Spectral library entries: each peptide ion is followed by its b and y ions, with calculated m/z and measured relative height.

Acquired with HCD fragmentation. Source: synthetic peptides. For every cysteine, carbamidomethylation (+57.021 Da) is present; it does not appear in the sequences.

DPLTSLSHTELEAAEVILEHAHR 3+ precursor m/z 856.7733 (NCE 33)
175.119,534 [y1]
213.087,326 [b2]
312.178,155 [y2]
326.171,281 [b3]
383.215,138 [y3]
427.219,143 [b4]
438.246,130 [y7^2]
520.274,490 [y4]
587.820,113 [y10^2]
649.316,412 [y5]
662.325,142 [b12^2]
697.844,278 [b13^2]
733.362,244 [b14^2]
762.401,999 [y6]
859.447,142 [y15^2]
875.485,661 [y7]
927.977,198 [y16^2]
960.502,162 [b18^2]
974.553,354 [y8]
1071.551,276 [y19^2]
1081.516,211 [b10]
1103.596,250 [y9]
1122.074,176 [y20^2]
1174.633,200 [y10]
1245.670,274 [y11]
1323.643,141 [b12]
1374.712,176 [y12]
1394.680,217 [b13]
1594.760,131 [b15]

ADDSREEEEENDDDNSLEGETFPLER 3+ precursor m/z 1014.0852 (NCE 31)
175.119,263 [y1]
187.071,32 [b2]
304.162,67 [y2]
389.130,17 [b4]
402.162,5 [b7^2]
417.246,20 [y3]
446.232,11 [y7^2]
514.298,999 [y4]
539.264,7 [y9^2]
545.231,40 [b5]
595.806,4 [y10^2]
652.747,8 [b11^2]
661.367,384 [y5]
674.274,92 [b6]
696.344,41 [y12^2]
762.414,365 [y6]
803.317,99 [b7]
882.309,19 [b15^2]
891.457,162 [y7]
925.825,118 [b16^2]
932.359,123 [b8]
948.479,629 [y8]
1061.402,146 [b9]
1075.399,29 [b19^2]
1077.521,631 [y9]
1190.444,154 [b10]
1190.605,96 [y10]
1277.637,115 [y11]
1304.487,33 [b11]
1326.563,15 [y22^2]
1391.680,46 [y12]
1419.514,80 [b12]
1506.707,10 [y13]
1621.734,34 [y14]
1649.568,35 [b14]
1850.643,4 [b16]

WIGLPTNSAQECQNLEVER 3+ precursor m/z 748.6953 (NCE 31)
175.119,813 [y1]
304.162,280 [y2]
357.192,999 [b3]
403.230,451 [y3]
470.276,147 [b4]
524.248,99 [y8^2]
532.273,906 [y4]
567.329,131 [b5]
645.357,424 [y5]
652.799,59 [y10^2]
668.377,88 [b6]
688.317,31 [y11^2]
759.400,901 [y6]
782.420,92 [b7]
839.378,24 [y14^2]
869.452,74 [b8]
887.458,479 [y7]
887.905,169 [y15^2]
944.447,88 [y16^2]
972.958,116 [y17^2]
1029.500,36 [y18^2]
1047.489,325 [y8]
1068.547,264 [b10]
1176.531,511 [y9]
1197.590,150 [b11]
1304.590,156 [y10]
1375.627,8 [y11]
1462.659,33 [y12]
1485.679,28 [b13]

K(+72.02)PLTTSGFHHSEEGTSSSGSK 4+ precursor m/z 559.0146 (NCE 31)
147.113,496 [y1]
233.119,25 [y5^2]
234.145,152 [y2]
276.635,129 [y6^2]
291.166,215 [y3]
298.176,256 [b2]
327.159,143 [y7^2]
378.198,219 [y4]
379.208,54 [b7^2]
411.260,326 [b3]
420.191,57 [y9^2]
465.230,794 [y5]
465.561,150 [b12^3]
508.576,188 [b13^3]
512.308,153 [b4]
527.583,428 [b14^3]
540.901,90 [y16^3]
552.262,999 [y6]
574.584,100 [y17^3]
633.317,107 [b11^2]
648.297,84 [b18^3]
653.310,260 [y7]
697.839,438 [b12^2]
700.388,40 [b6]
710.332,410 [y8]
762.360,118 [b13^2]
767.332,174 [y15^2]
790.871,98 [b14^2]
810.848,41 [y16^2]
839.374,219 [y9]
928.427,39 [b17^2]
968.438,19 [y19^2]
1041.536,42 [b9]
1055.449,14 [y11]

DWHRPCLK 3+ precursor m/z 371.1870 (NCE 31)
147.113,149 [y1]
260.197,31 [y2]
298.140,43 [b4^2]
302.114,109 [b2]
337.194,131 [y5^2]
405.724,999 [y6^2]
420.228,26 [y3]
426.682,64 [b6^2]
439.172,29 [b3]
483.224,28 [b7^2]
498.763,79 [y7^2]
517.280,131 [y4]
595.274,30 [b4]
673.381,18 [y5]
810.440,9 [y6]
852.357,4 [b6]

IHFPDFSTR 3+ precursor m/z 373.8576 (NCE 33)
175.119,451 [y1]
182.103,10 [y3^2]
199.613,13 [b3^2]
251.150,891 [b2]
255.637,10 [y4^2]
276.167,410 [y2]
363.199,993 [y3]
398.219,999 [b3]
510.267,303 [y4]
610.298,97 [b5]
625.294,48 [y5]
722.347,15 [y6]

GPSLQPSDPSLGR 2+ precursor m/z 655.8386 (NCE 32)
155.081,208 [b2]
175.119,372 [y1]
232.140,55 [y2]
242.114,304 [b3]
355.198,101 [b4]
414.714,33 [y8^2]
432.257,11 [y4]
478.743,8 [y9^2]
483.256,89 [b5]
529.309,621 [y5]
580.309,10 [b6]
644.336,34 [y6]
667.341,11 [b7]
731.368,33 [y7]
782.368,43 [b8]
828.421,999 [y8]
879.421,8 [b9]
956.480,186 [y9]
1069.564,33 [y10]
1156.596,35 [y11]